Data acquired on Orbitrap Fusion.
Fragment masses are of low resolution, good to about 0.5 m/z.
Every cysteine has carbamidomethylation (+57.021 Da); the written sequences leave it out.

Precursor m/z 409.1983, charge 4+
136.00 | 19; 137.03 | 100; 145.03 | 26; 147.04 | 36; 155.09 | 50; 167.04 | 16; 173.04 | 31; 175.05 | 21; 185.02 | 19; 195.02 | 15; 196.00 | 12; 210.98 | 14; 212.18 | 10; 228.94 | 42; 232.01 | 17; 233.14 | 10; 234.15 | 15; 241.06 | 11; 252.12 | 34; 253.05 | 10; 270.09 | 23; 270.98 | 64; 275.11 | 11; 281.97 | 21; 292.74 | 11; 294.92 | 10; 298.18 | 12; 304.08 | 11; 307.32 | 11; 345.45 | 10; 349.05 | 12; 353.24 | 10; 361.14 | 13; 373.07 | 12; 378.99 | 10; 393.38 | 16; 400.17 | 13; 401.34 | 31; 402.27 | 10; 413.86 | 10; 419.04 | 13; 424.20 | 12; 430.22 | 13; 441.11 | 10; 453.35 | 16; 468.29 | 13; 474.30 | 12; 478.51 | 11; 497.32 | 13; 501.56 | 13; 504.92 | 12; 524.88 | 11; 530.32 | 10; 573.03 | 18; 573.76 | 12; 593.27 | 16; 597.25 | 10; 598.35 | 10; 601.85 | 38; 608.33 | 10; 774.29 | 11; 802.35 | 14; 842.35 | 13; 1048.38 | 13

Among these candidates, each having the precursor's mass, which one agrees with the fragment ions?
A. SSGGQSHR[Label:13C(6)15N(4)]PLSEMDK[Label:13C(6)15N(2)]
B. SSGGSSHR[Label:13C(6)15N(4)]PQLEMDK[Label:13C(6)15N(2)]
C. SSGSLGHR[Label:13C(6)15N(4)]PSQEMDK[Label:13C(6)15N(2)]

C
Counting the matched b and y ions gives 11 for A, 10 for B and 14 for C.

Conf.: confident, 99%
Peak labels:
137.03	y1-H2O
147.04	a2
155.09	y1
175.05	b2
232.01	b3
252.12	y2-H2O
270.09	y2
401.34	y3
402.27	y3 isotope
504.92	y8++
530.32	y4
573.76	y9++
601.85	y10++
608.33	b12-H2O++ or b7-H2O
842.35	y7